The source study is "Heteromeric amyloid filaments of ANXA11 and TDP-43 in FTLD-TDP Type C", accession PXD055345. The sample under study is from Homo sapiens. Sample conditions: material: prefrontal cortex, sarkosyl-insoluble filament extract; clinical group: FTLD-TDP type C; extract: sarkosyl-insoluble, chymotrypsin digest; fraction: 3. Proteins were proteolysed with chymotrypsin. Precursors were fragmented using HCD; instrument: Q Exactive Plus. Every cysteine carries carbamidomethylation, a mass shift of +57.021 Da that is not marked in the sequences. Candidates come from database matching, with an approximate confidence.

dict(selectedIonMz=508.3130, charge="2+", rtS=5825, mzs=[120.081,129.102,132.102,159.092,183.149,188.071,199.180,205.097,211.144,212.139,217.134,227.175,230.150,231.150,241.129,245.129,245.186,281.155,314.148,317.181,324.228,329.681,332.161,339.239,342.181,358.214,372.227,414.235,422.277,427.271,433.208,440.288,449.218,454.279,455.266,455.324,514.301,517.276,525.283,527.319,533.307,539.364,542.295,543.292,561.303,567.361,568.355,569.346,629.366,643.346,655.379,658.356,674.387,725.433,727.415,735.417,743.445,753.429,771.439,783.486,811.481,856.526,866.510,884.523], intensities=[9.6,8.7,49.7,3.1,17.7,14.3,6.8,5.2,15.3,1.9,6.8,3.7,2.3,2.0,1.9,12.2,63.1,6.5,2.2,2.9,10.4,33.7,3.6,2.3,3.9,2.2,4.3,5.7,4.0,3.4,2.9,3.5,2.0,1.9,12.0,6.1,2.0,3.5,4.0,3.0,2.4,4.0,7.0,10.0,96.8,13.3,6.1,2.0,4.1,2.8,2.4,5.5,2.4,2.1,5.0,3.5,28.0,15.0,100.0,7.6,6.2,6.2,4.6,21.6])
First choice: KTSPFPILL, very strong
Modifications: none
Monoisotopic mass: 1014.6114 Da
Intensity explained: 80%
Protein: 1-phosphatidylinositol 4,5-bisphosphate phosphodiesterase beta-1 (PLCB1, Q9NQ66)
Measured neutral mass: 1014.611 Da
Order not shown by the fragments: K1-T2
Marked peaks: 132.102 (y1+); 245.186 (y2+); 455.324 (y4+); 230.150 (b2+); 317.181 (b3+); 414.235 (b4+); 561.303 (b5+); 281.155 (b5++); 658.356 (b6+); 329.681 (b6++); 771.439 (b7+); 884.523 (b8+); 227.175 (y2-H2O+); 212.139 (b2-H2O+); 543.292 (b5-H2O+); 753.429 (b7-H2O+); 866.510 (b8-H2O+); 533.307 (a5+); 743.445 (a7+); 856.526 (a8+); 183.149 (internal PI-CO); 211.144 (internal PI); 217.134 (internal PF-CO); 245.129 (internal PF); 314.148 (internal SPF-H2O); 324.228 (internal PIL); 332.161 (internal SPF); 342.181 (internal PFP); 358.214 (internal FPI); 433.208 (internal TSPF); 455.266 (internal PFPI); 120.081 (imm. F)